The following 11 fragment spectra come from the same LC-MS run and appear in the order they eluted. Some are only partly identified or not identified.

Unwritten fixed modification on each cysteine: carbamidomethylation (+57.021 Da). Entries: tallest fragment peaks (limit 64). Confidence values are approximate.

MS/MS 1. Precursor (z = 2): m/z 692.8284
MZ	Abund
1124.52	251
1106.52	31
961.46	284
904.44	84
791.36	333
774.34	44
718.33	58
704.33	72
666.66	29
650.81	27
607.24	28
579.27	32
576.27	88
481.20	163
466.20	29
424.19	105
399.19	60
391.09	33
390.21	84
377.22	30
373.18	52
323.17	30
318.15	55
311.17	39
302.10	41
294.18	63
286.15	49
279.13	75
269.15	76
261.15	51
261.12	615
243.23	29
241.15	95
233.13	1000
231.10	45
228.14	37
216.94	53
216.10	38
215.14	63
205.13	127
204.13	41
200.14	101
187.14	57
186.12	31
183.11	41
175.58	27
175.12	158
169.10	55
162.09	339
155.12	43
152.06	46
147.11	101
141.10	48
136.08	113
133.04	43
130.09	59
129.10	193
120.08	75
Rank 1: (+26)-YAYGISQGESQR 0.85; or something else 0.15
Protein: MltA-interacting protein (mipA, B4EXT9)
Organism: Proteus mirabilis
Residues the ladder does not order: Y1-A2, G8-E9, S10-Q11
Ions assigned:
m/z 175.12: y1
m/z 390.21: y3
m/z 576.27: y5
m/z 704.33: y6
m/z 791.36: y7
m/z 904.44: y8
m/z 961.46: y9
m/z 1124.52: y10
m/z 261.12: b2
m/z 424.19: b3
m/z 481.20: b4
m/z 286.15: y2-NH3
m/z 373.18: y3-NH3
m/z 774.34: y7-NH3
m/z 1106.52: y10-H2O
m/z 162.09: a1
m/z 233.13: a2
m/z 216.10: SQ internal
m/z 136.08: imm(Y)

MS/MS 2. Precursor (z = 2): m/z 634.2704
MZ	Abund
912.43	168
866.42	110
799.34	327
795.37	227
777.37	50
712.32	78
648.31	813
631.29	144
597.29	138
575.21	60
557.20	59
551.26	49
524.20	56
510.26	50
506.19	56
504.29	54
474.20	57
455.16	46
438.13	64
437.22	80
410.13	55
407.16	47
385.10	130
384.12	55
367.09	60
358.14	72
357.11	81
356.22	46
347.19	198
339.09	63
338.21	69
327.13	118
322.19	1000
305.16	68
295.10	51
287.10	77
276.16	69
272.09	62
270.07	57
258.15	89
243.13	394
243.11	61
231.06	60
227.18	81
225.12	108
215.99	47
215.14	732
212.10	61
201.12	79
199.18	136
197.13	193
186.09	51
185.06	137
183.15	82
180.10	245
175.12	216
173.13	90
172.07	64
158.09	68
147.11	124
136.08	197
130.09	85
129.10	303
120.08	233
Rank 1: DN(deam)GNAFPNDFR 0.98
Formula: C54H74N16O20
Protein: Lysine--tRNA ligase (lysS, B4F0M6)
Organism: Proteus mirabilis
Residues the ladder does not order: D1-N2, G3-N4
Ions assigned:
m/z 175.12: y1
m/z 322.19: y2
m/z 437.22: y3
m/z 551.26: y4
m/z 648.31: y5
m/z 795.37: y6
m/z 866.42: y7
m/z 231.06: b2
m/z 158.09: y1-NH3
m/z 305.16: y2-NH3
m/z 631.29: y5-NH3
m/z 777.37: y6-H2O
m/z 270.07: b3-H2O
m/z 384.12: b4-H2O
m/z 385.10: b4-NH3
m/z 455.16: b5-H2O
m/z 243.11: GNA internal
m/z 287.10: N(deam)GN internal
m/z 327.13: PND internal
m/z 358.14: N(deam)GNA internal
m/z 474.20: FPND internal
m/z 120.08: imm(F)

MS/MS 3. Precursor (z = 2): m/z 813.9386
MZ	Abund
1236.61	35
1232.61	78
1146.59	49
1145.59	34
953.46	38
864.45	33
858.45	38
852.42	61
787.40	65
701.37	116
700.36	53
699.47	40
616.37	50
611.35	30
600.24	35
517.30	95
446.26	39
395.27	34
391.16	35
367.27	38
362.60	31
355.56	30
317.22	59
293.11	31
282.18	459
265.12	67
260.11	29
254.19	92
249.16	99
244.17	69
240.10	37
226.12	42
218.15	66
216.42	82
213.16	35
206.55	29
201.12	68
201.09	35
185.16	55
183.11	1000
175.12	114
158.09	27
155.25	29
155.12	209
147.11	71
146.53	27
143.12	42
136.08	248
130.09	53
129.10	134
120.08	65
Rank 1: (+26)-VGVISGSEQQVAEVAK 0.90
Protein: Lipoprotein (metQ, B4F246)
Organism: Proteus mirabilis
Residues the ladder does not order: V1-G2, S5-Q10
Ions assigned:
m/z 147.11: y1
m/z 218.15: y2
m/z 317.22: y3
m/z 446.26: y4
m/z 517.30: y5
m/z 616.37: y6
m/z 1232.61: y12
m/z 183.11: b2
m/z 282.18: b3
m/z 395.27: b4
m/z 129.10: y1-H2O
m/z 130.09: y1-NH3
m/z 201.12: y2-NH3
m/z 155.12: a2
m/z 254.19: a3
m/z 367.27: a4
m/z 185.16: VI-CO internal
m/z 201.09: AE internal
m/z 213.16: VI internal

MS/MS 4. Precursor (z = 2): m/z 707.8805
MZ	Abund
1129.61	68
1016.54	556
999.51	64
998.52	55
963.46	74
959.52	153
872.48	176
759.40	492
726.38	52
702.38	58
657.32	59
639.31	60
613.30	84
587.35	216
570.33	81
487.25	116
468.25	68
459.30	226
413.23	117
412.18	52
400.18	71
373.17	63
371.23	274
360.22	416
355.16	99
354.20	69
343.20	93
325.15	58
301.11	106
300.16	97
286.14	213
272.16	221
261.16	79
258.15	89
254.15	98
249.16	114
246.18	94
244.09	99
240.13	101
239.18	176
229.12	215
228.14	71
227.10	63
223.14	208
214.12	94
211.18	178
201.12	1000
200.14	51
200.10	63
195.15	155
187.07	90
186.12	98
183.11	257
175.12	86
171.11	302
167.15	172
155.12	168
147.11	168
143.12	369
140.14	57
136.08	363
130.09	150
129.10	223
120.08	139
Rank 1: VAN(deam)LGSLGDQVNVK 0.99
Formula: C60H103N17O22
Protein: Large ribosomal subunit protein bL9 (rplI, B4F278)
Organism: Proteus mirabilis
Residues the ladder does not order: V1-A2
Ions assigned:
m/z 147.11: y1
m/z 246.18: y2
m/z 360.22: y3
m/z 459.30: y4
m/z 587.35: y5
m/z 702.38: y6
m/z 759.40: y7
m/z 872.48: y8
m/z 959.52: y9
m/z 1016.54: y10
m/z 1129.61: y11
m/z 171.11: b2
m/z 286.14: b3
m/z 129.10: y1-H2O
m/z 130.09: y1-NH3
m/z 343.20: y3-NH3
m/z 570.33: y5-NH3
m/z 998.52: y10-H2O
m/z 999.51: y10-NH3
m/z 143.12: a2
m/z 258.15: a3
m/z 300.16: AN(deam)L internal
m/z 301.11: GDQ internal
m/z 371.23: LGSL internal
m/z 373.17: N(deam)LGS internal
m/z 400.18: GDQV internal

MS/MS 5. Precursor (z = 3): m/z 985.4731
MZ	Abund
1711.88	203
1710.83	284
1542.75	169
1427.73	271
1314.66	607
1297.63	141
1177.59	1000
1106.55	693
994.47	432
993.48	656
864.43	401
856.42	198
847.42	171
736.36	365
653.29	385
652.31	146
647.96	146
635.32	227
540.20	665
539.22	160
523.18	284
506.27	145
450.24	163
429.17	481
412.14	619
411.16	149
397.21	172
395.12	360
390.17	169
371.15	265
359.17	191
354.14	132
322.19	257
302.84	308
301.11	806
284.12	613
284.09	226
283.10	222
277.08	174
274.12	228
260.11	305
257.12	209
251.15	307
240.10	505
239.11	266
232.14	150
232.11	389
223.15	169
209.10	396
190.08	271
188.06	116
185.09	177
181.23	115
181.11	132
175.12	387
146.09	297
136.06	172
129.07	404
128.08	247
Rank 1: QQN(deam)GQICVVESPADIHAIEQTGQFAGR 0.90
Formula: C124H196N38O44S
Protein: Recombination protein RecR (recR, B4EU79)
Organism: Proteus mirabilis
Residues the ladder does not order: N3-G4, Q5-S11, P12-A13, G22-Q23, F24-A25
Ions assigned:
m/z 175.12: y1
m/z 232.14: y2
m/z 450.24: y4
m/z 635.32: y6
m/z 736.36: y7
m/z 864.43: y8
m/z 993.48: y9
m/z 1106.55: y10
m/z 1177.59: y11
m/z 1314.66: y12
m/z 1427.73: y13
m/z 1542.75: y14
m/z 1710.83: y16
m/z 257.12: b2
m/z 429.17: b4
m/z 847.42: y8-NH3
m/z 1297.63: y12-NH3
m/z 239.11: b2-H2O
m/z 240.10: b2-NH3
m/z 354.14: b3-H2O
m/z 411.16: b4-H2O
m/z 412.14: b4-NH3
m/z 539.22: b5-H2O
m/z 540.20: b5-NH3
m/z 652.31: b6-H2O
m/z 653.29: b6-NH3
m/z 129.07: AG internal
m/z 181.11: HA-CO internal
m/z 185.09: SP internal
m/z 209.10: HA internal
m/z 223.15: IH-CO internal
m/z 232.11: CV-CO internal
m/z 251.15: IH internal
m/z 260.11: CV internal
m/z 274.12: IC internal
m/z 284.12: PAD internal
m/z 301.11: QN(deam)G internal
m/z 322.19: IHA internal
m/z 359.17: CVV internal
m/z 371.15: SPAD internal
m/z 397.21: PADI internal

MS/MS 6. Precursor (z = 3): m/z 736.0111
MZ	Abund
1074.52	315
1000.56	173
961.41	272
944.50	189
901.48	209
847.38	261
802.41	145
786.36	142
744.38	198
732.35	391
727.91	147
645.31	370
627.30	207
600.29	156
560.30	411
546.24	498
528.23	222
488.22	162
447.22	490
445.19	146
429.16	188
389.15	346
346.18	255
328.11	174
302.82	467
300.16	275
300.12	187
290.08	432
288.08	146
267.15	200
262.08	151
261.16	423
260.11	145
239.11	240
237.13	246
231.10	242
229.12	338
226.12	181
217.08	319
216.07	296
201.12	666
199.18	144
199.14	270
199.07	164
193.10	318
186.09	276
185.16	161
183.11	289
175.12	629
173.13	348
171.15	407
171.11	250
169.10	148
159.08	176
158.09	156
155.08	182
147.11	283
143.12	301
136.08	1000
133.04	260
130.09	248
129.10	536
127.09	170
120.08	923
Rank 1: VTDTEVVCEVLNN(deam)GDLGENK 0.98
Formula: C90H148N24O38S
Protein: Pyruvate kinase (pykF, B4EWN5)
Organism: Proteus mirabilis
Residues the ladder does not order: V1-T2, D3-E5, C8-V10, G14-D15, G17-E18
Ions assigned:
m/z 147.11: y1
m/z 261.16: y2
m/z 447.22: y4
m/z 560.30: y5
m/z 732.35: y7
m/z 847.38: y8
m/z 961.41: y9
m/z 1074.52: y10
m/z 201.12: b2
m/z 546.24: b5
m/z 645.31: b6
m/z 744.38: b7
m/z 129.10: y1-H2O
m/z 130.09: y1-NH3
m/z 183.11: b2-H2O
m/z 528.23: b5-H2O
m/z 627.30: b6-H2O
m/z 173.13: a2
m/z 288.08: N(deam)GD internal
m/z 300.16: LGE internal
m/z 389.15: VCE internal
m/z 488.22: EVVC internal
m/z 133.04: imm(C(cam))

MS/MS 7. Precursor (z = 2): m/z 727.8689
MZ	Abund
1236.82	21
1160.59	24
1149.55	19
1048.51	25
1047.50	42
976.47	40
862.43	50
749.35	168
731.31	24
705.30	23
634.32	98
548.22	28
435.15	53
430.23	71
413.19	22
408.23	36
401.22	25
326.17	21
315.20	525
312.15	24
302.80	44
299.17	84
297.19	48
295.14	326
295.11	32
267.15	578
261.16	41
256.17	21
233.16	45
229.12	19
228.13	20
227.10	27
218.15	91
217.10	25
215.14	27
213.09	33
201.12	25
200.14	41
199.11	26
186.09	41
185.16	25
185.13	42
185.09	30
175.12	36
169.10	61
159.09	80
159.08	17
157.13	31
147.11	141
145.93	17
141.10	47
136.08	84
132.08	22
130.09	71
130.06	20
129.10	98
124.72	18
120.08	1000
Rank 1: FFLANLN(deam)GFDPAK 0.99
Formula: C70H99N15O19
Protein: Isoleucine--tRNA ligase (ileS, B4F2T5)
Organism: Proteus mirabilis
Residues the ladder does not order: G8-F9
Ions assigned:
m/z 147.11: y1
m/z 218.15: y2
m/z 315.20: y3
m/z 430.23: y4
m/z 634.32: y6
m/z 749.35: y7
m/z 862.43: y8
m/z 976.47: y9
m/z 1160.59: y11
m/z 295.14: b2
m/z 408.23: b3
m/z 129.10: y1-H2O
m/z 130.09: y1-NH3
m/z 200.14: y2-H2O
m/z 201.12: y2-NH3
m/z 297.19: y3-H2O
m/z 267.15: a2
m/z 141.10: PA-CO internal
m/z 157.13: LA-CO internal
m/z 169.10: PA internal
m/z 185.09: DP-CO internal
m/z 185.13: LA internal
m/z 186.09: AN internal
m/z 213.09: DP internal
m/z 228.13: NL internal
m/z 229.12: LN(deam) internal
m/z 233.16: FL-CO internal
m/z 261.16: FL internal
m/z 299.17: LAN internal
m/z 435.15: N(deam)GFD internal
m/z 120.08: imm(F)

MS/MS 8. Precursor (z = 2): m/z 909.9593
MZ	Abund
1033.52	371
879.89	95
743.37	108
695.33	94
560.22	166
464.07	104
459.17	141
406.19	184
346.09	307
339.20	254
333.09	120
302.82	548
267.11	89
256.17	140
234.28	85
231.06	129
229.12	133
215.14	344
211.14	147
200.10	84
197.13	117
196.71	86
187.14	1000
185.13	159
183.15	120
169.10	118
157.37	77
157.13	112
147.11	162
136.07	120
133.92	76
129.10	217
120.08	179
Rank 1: TIDDDILPLQAFAN(deam)GSK 0.80; or something else 0.20
Ions assigned:
m/z 147.11: y1
m/z 406.19: y4
m/z 695.33: y7
m/z 1033.52: y10
m/z 215.14: b2
m/z 560.22: b5
m/z 129.10: y1-H2O
m/z 197.13: b2-H2O
m/z 187.14: a2
m/z 200.10: QA internal
m/z 211.14: LP internal
m/z 229.12: ID internal
m/z 231.06: DD internal
m/z 339.20: PLQ internal
m/z 346.09: DDD internal
m/z 120.08: imm(F)

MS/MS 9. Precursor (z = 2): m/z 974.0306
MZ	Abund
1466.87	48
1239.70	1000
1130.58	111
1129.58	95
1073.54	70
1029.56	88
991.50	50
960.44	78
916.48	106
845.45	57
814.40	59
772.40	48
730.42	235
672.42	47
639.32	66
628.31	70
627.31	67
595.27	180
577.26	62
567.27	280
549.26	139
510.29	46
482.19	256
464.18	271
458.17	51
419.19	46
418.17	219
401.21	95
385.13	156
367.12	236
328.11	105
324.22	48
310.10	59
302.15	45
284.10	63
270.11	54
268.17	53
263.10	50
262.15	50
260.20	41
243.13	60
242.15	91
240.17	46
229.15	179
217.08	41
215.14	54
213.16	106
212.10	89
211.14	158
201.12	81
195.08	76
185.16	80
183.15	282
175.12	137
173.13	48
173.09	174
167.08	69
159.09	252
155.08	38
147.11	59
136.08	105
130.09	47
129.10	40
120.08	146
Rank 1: (+26)-EGDGPLLPLLADIQQVSR 0.80; or something else 0.20
Ions assigned:
m/z 175.12: y1
m/z 262.15: y2
m/z 730.42: y6
m/z 845.45: y7
m/z 916.48: y8
m/z 1029.56: y9
m/z 1239.70: y11
m/z 328.11: b3
m/z 385.13: b4
m/z 482.19: b5
m/z 595.27: b6
m/z 195.08: b2-H2O
m/z 310.10: b3-H2O
m/z 367.12: b4-H2O
m/z 464.18: b5-H2O
m/z 577.26: b6-H2O
m/z 567.27: a6
m/z 155.08: GP internal
m/z 183.15: PL-CO internal
m/z 211.14: PL internal
m/z 242.15: IQ internal
m/z 268.17: GPL internal
m/z 270.11: DGP internal
m/z 324.22: PLL internal

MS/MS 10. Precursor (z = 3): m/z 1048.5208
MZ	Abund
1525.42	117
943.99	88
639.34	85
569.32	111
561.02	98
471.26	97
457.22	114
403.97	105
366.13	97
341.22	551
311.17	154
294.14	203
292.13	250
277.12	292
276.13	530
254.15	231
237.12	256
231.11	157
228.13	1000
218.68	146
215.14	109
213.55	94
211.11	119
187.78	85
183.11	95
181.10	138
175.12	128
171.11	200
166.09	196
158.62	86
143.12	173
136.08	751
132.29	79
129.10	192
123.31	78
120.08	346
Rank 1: INLLDEDDFTKAN(deam)GVATDNVVGLGLTYQF 0.45; or INLLDEDDFTKANGVATDN(deam)VVGLGLTYQF 0.10; or something else 0.45
Ions assigned, taking the likeliest candidate:
m/z 166.09: y1
m/z 294.14: y2
m/z 228.13: b2
m/z 341.22: b3
m/z 569.32: b5
m/z 276.13: y2-H2O
m/z 277.12: y2-NH3
m/z 211.11: b2-NH3
m/z 143.12: VA-CO internal
m/z 171.11: VA internal
m/z 292.13: YQ internal
m/z 120.08: imm(F)
m/z 136.08: imm(Y)

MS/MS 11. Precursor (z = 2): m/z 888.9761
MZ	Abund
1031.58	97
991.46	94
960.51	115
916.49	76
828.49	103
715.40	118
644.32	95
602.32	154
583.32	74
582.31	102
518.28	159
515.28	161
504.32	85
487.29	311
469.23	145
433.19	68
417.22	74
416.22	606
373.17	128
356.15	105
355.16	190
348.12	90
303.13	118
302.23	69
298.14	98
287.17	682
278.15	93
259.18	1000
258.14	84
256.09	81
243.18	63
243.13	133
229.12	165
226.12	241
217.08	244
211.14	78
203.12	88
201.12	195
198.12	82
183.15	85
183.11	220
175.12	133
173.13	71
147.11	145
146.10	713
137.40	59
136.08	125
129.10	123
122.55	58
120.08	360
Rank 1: (+26)-LFEVEVESVNTLLMK 0.90
Protein: Large ribosomal subunit protein uL23 (rplW, B4F1I6)
Organism: Proteus mirabilis
Residues the ladder does not order: L1-F2, V6-T11
Ions assigned:
m/z 147.11: y1
m/z 278.15: y2
m/z 504.32: y4
m/z 287.17: b2
m/z 416.22: b3
m/z 515.28: b4
m/z 644.32: b5
m/z 129.10: y1-H2O
m/z 487.29: y4-NH3
m/z 259.18: a2
m/z 201.12: EV-CO internal
m/z 217.08: ES internal
m/z 229.12: EV internal
m/z 120.08: imm(F)

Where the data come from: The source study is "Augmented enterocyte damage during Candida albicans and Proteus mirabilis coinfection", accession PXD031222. The study's record names Candida albicans and Proteus mirabilis HI4320. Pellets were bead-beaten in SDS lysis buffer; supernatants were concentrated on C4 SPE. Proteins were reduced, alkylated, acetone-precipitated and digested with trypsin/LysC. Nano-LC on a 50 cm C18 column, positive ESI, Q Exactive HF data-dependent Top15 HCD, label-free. Experimental condition: strain: HI4320; medium: KBM cell culture medium; treatment: none (unconditioned medium); time: 5 h. The digest was prepared with trypsin. Acquisition was done on Q Exactive HF.